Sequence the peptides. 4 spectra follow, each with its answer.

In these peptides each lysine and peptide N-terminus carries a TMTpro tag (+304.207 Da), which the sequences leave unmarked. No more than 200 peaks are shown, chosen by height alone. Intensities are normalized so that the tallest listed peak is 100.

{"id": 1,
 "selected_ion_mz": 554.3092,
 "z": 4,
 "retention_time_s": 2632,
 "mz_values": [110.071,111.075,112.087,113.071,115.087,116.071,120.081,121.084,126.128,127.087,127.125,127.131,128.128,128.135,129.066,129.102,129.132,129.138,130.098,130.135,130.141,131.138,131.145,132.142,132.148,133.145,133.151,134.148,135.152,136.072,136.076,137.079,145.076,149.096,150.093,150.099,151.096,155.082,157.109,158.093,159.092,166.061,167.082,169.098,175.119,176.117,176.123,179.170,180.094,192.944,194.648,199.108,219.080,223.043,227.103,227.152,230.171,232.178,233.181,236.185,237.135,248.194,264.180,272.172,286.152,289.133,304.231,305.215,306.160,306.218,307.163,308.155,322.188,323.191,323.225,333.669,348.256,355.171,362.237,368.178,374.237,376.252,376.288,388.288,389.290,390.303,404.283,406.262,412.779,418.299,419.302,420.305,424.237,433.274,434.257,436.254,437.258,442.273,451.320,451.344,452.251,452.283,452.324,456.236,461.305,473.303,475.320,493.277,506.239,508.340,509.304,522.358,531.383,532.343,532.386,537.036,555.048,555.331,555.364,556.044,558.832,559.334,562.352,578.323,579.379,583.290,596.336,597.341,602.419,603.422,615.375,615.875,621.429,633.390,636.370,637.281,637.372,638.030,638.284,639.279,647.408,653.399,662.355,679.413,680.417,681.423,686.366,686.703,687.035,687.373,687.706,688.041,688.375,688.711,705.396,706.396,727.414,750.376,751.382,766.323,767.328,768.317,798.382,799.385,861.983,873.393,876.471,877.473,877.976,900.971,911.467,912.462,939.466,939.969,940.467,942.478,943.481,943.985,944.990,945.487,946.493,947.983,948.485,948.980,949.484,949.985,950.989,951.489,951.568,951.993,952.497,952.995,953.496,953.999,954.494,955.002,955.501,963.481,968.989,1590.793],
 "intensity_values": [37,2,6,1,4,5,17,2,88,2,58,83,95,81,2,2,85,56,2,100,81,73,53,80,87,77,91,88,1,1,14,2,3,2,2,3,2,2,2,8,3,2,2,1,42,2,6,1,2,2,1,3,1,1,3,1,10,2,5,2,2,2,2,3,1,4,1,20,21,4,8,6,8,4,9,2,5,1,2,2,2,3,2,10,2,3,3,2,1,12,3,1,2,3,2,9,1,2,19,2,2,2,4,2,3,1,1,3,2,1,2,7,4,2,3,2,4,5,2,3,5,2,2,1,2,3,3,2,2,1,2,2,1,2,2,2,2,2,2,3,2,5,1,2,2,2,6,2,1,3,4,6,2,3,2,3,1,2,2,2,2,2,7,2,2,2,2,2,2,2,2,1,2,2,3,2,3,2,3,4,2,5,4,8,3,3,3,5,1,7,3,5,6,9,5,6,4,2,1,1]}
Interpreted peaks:
y1 +R	175.119
y2 +M	306.160
y4 +AE	506.239
y5 +M	637.281
y6 +E	766.323
b1 +L	418.299
b2 +L	531.383
b3 +A	602.419
y1-H2O	157.109
y1-NH3	158.093
y2-NH3	289.133
a1	390.303
internal AEK-H2O	615.375
internal AEK	633.390
imm(R-NH3)	112.087
whole tag	305.215
reporter ion	126.128
reporter ion	127.125
reporter ion	127.131
reporter ion	128.128
reporter ion	128.135
reporter ion	129.132
reporter ion	129.138
reporter ion	130.135
reporter ion	130.141
reporter ion	131.138
reporter ion	131.145
reporter ion	132.142
reporter ion	132.148
reporter ion	133.145
reporter ion	133.151
reporter ion	134.148
reporter ion	135.152
y1 isotope	176.123
whole tag isotope	306.218
y2 isotope	307.163
b1 isotope	419.302
b1 2nd isotope	420.305
b2 isotope	532.386
Proposed sequence: LLAEKEREMAEMR
Confidence: 99%
Chemical formula: C82[13C]14H166N22[15N]4O28S2; Calculated mass: 2213.2157 Da

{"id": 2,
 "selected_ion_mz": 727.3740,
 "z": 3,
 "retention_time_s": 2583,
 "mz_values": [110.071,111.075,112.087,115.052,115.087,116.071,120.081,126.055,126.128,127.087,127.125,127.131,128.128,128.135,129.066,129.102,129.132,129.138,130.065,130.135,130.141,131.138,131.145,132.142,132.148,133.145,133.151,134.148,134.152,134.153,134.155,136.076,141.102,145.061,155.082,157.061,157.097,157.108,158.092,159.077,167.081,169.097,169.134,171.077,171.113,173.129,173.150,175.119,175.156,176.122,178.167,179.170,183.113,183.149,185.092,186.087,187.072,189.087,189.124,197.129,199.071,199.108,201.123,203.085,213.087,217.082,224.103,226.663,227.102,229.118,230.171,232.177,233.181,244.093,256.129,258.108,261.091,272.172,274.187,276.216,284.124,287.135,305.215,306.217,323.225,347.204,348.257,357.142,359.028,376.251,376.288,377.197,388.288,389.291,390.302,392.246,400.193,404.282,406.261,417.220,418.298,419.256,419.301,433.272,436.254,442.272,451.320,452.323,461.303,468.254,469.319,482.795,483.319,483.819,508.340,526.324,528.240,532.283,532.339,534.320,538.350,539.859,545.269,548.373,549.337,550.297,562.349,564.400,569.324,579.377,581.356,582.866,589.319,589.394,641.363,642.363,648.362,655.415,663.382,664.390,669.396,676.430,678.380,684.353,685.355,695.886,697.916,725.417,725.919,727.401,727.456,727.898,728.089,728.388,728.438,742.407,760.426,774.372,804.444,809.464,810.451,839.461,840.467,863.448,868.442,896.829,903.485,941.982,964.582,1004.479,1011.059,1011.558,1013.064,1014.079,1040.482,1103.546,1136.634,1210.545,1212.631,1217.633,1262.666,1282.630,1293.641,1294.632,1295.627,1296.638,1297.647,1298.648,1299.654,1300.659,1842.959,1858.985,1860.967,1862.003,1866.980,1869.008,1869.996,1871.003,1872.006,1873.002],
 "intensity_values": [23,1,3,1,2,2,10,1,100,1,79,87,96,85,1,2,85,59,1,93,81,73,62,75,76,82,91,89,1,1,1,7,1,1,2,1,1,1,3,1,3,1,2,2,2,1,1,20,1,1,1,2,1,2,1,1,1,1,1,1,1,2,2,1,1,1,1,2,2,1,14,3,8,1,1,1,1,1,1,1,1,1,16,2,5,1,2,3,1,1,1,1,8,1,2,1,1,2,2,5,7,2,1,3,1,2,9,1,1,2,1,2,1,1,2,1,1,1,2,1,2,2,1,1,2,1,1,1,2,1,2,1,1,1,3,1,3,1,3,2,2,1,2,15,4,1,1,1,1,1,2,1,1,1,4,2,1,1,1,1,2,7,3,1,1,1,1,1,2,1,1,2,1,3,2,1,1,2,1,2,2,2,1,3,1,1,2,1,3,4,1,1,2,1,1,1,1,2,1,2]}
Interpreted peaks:
y1 +K	451.320
y2 +S	538.350
y3 +C	641.363
y4 +T	742.407
y5 +P	839.461
b1 +T	406.261
b2 +Y	569.324
b3 +D	684.353
b5 +PS	868.442
b7 +GD	1040.482
b9-H2O	1210.545
imm(Y)	136.076
whole tag	305.215
reporter ion	126.128
reporter ion	127.125
reporter ion	127.131
reporter ion	128.128
reporter ion	128.135
reporter ion	129.132
reporter ion	129.138
reporter ion	130.135
reporter ion	130.141
reporter ion	131.138
reporter ion	131.145
reporter ion	132.142
reporter ion	132.148
reporter ion	133.145
reporter ion	133.151
reporter ion	134.148
reporter ion	134.152
reporter ion	134.153
reporter ion	134.155
whole tag isotope	306.217
y1 isotope	452.323
y3 isotope	642.363
b3 isotope	685.355
y5 isotope	840.467
Proposed sequence: TYDPSGDSTLPTCSK
Confidence: 99%
Chemical formula: C81[13C]14H152N18[15N]4O33S; Calculated mass: 2179.0964 Da

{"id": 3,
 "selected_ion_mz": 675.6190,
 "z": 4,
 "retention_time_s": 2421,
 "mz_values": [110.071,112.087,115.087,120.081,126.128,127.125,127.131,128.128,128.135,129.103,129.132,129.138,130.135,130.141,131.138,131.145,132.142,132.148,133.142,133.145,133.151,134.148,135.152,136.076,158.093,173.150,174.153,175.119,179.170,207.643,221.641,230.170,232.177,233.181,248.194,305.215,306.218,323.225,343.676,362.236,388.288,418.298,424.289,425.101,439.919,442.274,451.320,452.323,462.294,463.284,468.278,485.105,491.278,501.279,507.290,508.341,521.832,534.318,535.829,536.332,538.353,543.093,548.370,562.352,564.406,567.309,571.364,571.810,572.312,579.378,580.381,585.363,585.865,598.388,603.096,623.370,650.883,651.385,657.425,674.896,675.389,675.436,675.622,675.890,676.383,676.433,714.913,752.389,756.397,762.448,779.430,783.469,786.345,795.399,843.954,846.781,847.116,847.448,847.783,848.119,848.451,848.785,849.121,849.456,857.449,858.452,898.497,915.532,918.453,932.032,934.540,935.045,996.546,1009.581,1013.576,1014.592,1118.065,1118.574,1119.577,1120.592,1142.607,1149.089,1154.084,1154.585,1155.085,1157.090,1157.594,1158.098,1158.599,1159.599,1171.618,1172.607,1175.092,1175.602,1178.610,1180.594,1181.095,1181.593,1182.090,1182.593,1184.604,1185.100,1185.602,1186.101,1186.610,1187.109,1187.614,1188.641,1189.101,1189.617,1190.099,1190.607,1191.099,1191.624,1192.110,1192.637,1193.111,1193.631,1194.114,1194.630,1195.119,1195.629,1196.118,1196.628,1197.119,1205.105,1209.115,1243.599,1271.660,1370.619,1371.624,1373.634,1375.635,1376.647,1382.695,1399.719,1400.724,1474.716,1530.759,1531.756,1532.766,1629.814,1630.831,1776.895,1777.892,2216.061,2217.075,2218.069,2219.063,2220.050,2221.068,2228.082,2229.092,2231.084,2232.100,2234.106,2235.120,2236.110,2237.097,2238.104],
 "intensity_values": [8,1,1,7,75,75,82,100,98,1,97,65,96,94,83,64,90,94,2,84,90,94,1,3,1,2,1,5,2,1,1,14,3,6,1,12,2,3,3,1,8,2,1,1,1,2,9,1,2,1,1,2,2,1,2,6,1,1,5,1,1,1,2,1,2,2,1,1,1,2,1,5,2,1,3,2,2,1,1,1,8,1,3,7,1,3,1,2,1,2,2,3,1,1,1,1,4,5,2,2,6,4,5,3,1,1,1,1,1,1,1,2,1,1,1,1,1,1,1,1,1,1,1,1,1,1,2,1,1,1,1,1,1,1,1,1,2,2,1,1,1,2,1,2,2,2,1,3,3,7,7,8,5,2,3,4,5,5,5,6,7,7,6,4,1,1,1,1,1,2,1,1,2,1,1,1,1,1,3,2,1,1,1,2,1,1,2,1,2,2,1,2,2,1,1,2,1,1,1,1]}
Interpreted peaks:
y1 +K	451.320
y2 +G	508.341
y3 +D	623.370
y6 +FSR	1013.576
y6^2	507.290
y7 +E	1142.607
y7^2	571.810
y8 +E	1271.660
y9 +Q	1399.719
y10 +M	1530.759
y11 +V	1629.814
y12 +F	1776.895
b1 +G	362.236
b2 +E	491.278
b3^2 +K	462.294
b4^2 +F	535.829
b5^2 +V	585.363
b6^2 +M	650.883
b7^2 +Q	714.913
b8^2 +E	779.430
b9^2 +E	843.954
y4-NH3	762.448
y6-NH3	996.546
y9-NH3	1382.695
a2	463.284
precursor^4	675.622
imm(R-NH3)	112.087
imm(F)	120.081
whole tag	305.215
reporter ion	126.128
reporter ion	127.125
reporter ion	127.131
reporter ion	128.128
reporter ion	128.135
reporter ion	129.132
reporter ion	129.138
reporter ion	130.135
reporter ion	130.141
reporter ion	131.138
reporter ion	131.145
reporter ion	132.142
reporter ion	132.148
reporter ion	133.142
reporter ion	133.145
reporter ion	133.151
reporter ion	134.148
reporter ion	135.152
whole tag isotope	306.218
y1 isotope	452.323
b4^2 isotope	536.332
y7^2 isotope	572.312
b5^2 isotope	585.865
b6^2 isotope	651.385
y9 isotope	1400.724
y10 isotope	1531.756
y10 2nd isotope	1532.766
y11 isotope	1630.831
y12 isotope	1777.892
Proposed sequence: GEKFVMQEEFSRDGK
Confidence: 99%
Chemical formula: C101[13C]21H194N24[15N]6O35S; Calculated mass: 2698.4570 Da

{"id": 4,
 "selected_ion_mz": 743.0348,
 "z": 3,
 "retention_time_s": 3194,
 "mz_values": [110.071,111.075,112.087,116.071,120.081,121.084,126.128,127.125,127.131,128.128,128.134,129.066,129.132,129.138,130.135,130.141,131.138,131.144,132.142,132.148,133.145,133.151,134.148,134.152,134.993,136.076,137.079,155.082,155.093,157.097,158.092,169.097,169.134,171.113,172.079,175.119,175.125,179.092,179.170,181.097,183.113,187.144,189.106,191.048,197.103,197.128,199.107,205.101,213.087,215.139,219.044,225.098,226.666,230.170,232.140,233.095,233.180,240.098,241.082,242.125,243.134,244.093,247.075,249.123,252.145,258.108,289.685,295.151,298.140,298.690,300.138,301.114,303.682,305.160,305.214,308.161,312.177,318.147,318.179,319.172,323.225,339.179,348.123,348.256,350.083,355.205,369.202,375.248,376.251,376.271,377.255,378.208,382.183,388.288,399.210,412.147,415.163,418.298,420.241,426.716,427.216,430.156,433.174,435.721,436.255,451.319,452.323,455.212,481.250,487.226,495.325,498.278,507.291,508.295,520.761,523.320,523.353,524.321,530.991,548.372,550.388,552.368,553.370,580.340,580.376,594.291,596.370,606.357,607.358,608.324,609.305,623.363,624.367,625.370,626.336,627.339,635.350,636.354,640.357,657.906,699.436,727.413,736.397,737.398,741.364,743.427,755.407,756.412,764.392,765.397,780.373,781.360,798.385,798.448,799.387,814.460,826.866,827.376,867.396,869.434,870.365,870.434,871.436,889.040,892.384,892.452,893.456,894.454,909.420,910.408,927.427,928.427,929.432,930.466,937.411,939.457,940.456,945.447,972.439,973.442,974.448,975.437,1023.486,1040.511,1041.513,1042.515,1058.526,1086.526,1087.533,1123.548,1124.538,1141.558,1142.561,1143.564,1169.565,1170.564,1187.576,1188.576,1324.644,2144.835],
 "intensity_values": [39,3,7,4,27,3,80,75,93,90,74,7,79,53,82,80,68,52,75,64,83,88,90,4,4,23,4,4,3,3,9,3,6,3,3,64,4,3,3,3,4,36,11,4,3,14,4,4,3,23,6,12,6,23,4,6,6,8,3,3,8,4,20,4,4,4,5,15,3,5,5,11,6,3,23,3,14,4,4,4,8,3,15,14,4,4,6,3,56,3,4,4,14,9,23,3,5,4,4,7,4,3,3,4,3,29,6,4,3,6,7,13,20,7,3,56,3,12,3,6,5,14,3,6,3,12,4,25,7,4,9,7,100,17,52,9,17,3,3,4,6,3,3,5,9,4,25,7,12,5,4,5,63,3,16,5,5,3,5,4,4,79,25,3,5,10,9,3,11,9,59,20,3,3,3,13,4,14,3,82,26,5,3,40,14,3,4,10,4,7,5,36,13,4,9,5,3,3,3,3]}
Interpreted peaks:
y1 +R	175.119
y2 +H	312.177
y3 +S	399.210
y4 +V	498.278
y5 +Q	626.336
y6 +D	741.364
y7 +G	798.385
y8 +E	927.427
y9 +L	1040.511
y9^2	520.761
y10 +T	1141.558
b1 +A	376.251
b2 +F	523.320
b3 +T	624.367
b4 +M	755.407
b5 +D	870.434
b6 +C	973.442
b7 +I	1086.526
b8 +T	1187.576
y1-NH3	158.092
y2-NH3	295.151
y3-NH3	382.183
y4-NH3	481.250
y5-H2O	608.324
y5-NH3	609.305
y5-NH3^2	305.160
y7-H2O	780.373
y7-NH3	781.360
y8-H2O	909.420
y8-NH3	910.408
y8-H2O^2	455.212
y9-NH3	1023.486
y10-H2O	1123.548
b3-H2O	606.357
b4-H2O	737.398
b8-H2O	1169.565
a1	348.256
a2	495.325
a3	596.370
a4	727.413
a6	945.447
a7	1058.526
internal IT-CO	187.144
internal DC-CO	191.048
internal SH-CO	197.103
internal IT-H2O	197.128
internal TM-CO	205.101
internal IT	215.139
internal DC	219.044
internal SH	225.098
internal TM	233.095
internal LE	243.134
internal DQ	244.093
internal MD	247.075
internal FT	249.123
internal CIT-H2O	300.138
internal GDQ	301.114
internal CIT	318.147
internal TMD	348.123
internal MDC	350.083
internal EGDQ	430.156
internal DCIT	433.174
imm(H)	110.071
imm(R-NH3)	112.087
imm(F)	120.081
whole tag	305.214
reporter ion	126.128
reporter ion	127.125
reporter ion	127.131
reporter ion	128.128
reporter ion	128.134
reporter ion	129.132
reporter ion	129.138
reporter ion	130.135
reporter ion	130.141
reporter ion	131.138
reporter ion	131.144
reporter ion	132.142
reporter ion	132.148
reporter ion	133.145
reporter ion	133.151
reporter ion	134.148
reporter ion	134.152
imm(H) isotope	111.075
imm(F) isotope	121.084
b1 isotope	377.255
b2 isotope	524.321
b3-H2O isotope	607.358
b3 isotope	625.370
y5 isotope	627.339
b4 isotope	756.412
y7 isotope	799.387
b5 isotope	871.436
y8 isotope	928.427
y8 2nd isotope	929.432
b6 isotope	974.448
y9 isotope	1041.513
y9 2nd isotope	1042.515
b7 isotope	1087.533
y10 isotope	1142.561
y10 2nd isotope	1143.564
b8-H2O isotope	1170.564
b8 isotope	1188.576
Proposed sequence: AFTMDCITLEGDQVSHR
Confidence: 99%
Chemical formula: C88[13C]7H152N24[15N]2O31S2; Calculated mass: 2226.0734 Da

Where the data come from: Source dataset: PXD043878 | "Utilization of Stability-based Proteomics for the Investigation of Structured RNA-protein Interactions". The material is from Homo sapiens. Conditions of this sample: strain: LNCaP; material: nuclear lysate. Proteins were cut into peptides with trypsin. Instrument and fragmentation method: Orbitrap Exploris 480, HCD.